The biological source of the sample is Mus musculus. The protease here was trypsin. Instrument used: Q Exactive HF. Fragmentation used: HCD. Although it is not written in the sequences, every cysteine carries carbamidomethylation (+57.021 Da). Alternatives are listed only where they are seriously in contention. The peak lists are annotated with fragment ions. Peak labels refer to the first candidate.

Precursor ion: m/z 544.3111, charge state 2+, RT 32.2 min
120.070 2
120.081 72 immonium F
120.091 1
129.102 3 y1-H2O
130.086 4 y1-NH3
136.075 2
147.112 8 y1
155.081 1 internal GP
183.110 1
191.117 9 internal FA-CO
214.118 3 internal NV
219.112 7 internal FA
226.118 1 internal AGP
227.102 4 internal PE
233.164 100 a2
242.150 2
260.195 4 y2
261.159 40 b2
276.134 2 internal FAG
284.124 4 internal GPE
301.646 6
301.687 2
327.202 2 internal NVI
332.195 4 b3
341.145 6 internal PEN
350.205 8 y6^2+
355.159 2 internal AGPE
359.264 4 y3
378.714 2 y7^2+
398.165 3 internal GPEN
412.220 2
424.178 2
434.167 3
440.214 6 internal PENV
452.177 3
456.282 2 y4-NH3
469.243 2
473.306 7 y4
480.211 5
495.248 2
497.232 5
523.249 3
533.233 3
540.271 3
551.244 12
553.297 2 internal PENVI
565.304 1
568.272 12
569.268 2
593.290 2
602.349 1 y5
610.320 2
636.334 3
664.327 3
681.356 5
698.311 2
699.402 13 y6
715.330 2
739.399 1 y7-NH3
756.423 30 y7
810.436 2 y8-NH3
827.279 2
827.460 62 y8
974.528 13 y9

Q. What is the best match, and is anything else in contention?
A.
  IFAGPENVIK - 99%

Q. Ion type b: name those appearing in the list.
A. b2 and b3.